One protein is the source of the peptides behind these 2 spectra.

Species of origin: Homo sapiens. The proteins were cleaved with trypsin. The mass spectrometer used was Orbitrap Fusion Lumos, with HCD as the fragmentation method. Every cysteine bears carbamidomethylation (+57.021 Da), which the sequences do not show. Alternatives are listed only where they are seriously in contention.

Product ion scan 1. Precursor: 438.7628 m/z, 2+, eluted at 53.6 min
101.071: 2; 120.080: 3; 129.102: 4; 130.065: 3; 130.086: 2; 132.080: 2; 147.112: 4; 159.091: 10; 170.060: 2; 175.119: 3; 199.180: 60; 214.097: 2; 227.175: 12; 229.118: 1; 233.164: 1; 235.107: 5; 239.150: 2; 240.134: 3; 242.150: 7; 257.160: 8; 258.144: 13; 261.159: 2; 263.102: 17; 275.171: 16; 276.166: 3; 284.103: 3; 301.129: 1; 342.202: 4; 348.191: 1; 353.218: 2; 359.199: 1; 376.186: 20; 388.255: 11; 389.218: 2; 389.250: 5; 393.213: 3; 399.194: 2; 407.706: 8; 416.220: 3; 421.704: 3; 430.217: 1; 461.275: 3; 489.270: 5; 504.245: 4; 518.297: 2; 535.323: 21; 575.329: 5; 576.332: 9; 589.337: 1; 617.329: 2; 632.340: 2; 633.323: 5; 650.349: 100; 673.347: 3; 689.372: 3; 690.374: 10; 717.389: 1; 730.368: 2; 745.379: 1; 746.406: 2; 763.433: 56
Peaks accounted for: y_1 (147.112) | y_2 (275.171) | y_3 (388.255) | y_4 (535.323) | y_5 (650.349) | y_6 (763.433) | b_2 (227.175) | b_3 (342.202) | b_4 (489.270) | y_1-H2O (129.102) | y_1-NH3 (130.086) | y_2-H2O (257.160) | y_2-NH3 (258.144) | y_4-NH3 (518.297) | y_5-H2O (632.340) | y_5-NH3 (633.323) | y_6-NH3 (746.406) | a_2 (199.180) | a_4 (461.275) | int. LD (229.118) | int. FL-CO (233.164) | int. DF-CO (235.107) | int. LQ (242.150) | int. FL (261.159) | int. DF (263.102) | int. LDF (376.186) | int. FLQ (389.218) | int. DFLQ (504.245) | immonium Q (101.071) | immonium F (120.080)
Assignment: LLDFLQK (confident, 99%)

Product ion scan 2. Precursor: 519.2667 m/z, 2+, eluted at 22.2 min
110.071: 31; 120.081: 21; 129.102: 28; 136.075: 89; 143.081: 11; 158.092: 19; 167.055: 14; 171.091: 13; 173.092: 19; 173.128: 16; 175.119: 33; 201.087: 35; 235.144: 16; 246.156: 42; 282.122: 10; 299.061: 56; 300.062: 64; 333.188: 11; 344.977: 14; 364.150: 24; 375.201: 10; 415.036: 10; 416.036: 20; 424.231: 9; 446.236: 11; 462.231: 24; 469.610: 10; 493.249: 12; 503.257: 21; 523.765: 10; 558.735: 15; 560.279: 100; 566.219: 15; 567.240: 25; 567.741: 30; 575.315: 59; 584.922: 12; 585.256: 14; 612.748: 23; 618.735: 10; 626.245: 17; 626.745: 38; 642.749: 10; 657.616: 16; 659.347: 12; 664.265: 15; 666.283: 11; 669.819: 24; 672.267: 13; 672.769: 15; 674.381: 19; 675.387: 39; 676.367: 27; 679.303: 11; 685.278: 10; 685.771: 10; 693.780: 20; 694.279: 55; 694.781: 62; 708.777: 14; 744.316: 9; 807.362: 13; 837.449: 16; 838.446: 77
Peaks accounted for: y_1 (175.119) | y_2 (246.156) | y_3 (333.188) | y_4 (462.231) | y_5 (575.315) | y_6 (674.381) | y_7 (837.449) | b_2 (201.087) | b_3 (364.150) | y_1-NH3 (158.092) | a_2 (173.092) | immonium Y (136.075)
Assignment: AEYVIESAR (confident, 99%)

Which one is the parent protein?
Transcription factor SPT20 homolog (SUPT20H, Q8NEM7).

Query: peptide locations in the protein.
AEYVIESAR (12-20), LLDFLQK (263-269).

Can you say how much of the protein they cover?
Coverage 2% (16/779 residues).